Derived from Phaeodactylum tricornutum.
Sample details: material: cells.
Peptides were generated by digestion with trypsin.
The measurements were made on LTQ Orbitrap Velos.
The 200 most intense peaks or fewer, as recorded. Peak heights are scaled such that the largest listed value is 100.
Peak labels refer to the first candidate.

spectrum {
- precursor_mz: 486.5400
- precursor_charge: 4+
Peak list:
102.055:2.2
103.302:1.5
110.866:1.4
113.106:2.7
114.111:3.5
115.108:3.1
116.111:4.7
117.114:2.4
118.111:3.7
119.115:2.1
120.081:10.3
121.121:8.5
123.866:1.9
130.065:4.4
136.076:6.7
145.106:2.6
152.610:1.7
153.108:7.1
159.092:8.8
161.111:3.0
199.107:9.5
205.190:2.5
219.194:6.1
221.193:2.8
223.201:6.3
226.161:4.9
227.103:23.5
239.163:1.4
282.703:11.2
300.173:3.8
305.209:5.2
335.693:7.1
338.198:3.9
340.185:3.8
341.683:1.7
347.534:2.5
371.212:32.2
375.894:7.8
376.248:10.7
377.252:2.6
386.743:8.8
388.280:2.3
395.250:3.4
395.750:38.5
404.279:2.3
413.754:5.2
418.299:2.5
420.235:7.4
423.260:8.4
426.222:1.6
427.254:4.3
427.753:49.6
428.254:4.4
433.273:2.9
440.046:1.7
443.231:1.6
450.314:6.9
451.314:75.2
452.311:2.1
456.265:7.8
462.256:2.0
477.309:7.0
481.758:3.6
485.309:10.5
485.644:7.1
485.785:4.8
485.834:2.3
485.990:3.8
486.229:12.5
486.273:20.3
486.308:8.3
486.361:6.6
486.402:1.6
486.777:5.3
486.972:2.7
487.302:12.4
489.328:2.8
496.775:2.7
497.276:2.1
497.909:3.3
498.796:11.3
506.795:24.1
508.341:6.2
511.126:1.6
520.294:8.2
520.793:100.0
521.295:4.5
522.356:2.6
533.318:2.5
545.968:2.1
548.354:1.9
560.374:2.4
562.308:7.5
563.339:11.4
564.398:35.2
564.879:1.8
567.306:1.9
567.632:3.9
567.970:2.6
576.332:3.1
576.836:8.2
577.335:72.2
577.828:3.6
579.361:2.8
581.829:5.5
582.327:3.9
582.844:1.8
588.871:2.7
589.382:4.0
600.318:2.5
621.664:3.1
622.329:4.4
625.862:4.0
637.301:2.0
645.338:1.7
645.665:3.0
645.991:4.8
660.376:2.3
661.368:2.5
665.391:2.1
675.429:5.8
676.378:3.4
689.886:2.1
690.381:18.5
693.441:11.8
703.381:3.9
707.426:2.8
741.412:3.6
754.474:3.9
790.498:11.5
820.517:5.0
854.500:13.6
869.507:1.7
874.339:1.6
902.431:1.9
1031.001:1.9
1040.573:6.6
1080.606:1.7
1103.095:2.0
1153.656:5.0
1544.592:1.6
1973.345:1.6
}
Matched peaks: {"102.055": "immonium E", "113.106": "reporter ion", "114.111": "reporter ion", "115.108": "reporter ion", "116.111": "reporter ion", "117.114": "reporter ion", "118.111": "reporter ion", "119.115": "reporter ion", "121.121": "reporter ion", "159.092": "immonium W", "199.107": "int(PE-CO)", "226.161": "y_1^2", "227.103": "int(PE)", "282.703": "y_2^2", "305.209": "tag ion", "335.693": "b_3^2", "340.185": "int(IPE)", "371.212": "b_4^2", "386.743": "y_4-H2O^2", "395.750": "y_4^2", "420.235": "b_1", "427.753": "b_5^2", "428.254": "b_5^2 13C", "451.314": "y_1", "520.793": "b_6^2", "521.295": "b_6^2 13C", "533.318": "b_2", "564.398": "y_2", "577.335": "b_7^2", "625.862": "b_8^2", "675.429": "y_3-H2O", "690.381": "b_9^2", "693.441": "y_3", "741.412": "b_4", "790.498": "y_4", "854.500": "b_5", "1040.573": "b_6", "1153.656": "b_7"}
Match: (itraq8)-DIHAIWIPELK(itraq8)
Chance of being right: 0.90
Could also be: none in contention
Mods: an iTRAQ 8-plex tag on the N-terminus and an iTRAQ 8-plex tag on K11
Formula: C78[13C]14H147N21[15N]2O22
Theoretical neutral mass: 1942.1501 Da
Error: -9.9 ppm
Intensity explained: 58%
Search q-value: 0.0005
Protein: Pyrophosphate--fructose 6-phosphate 1-phosphotransferase (PHATRDRAFT_55126, B7GCG9)
Measured neutral mass: 1942.131 Da
Residues whose order the peaks leave open: none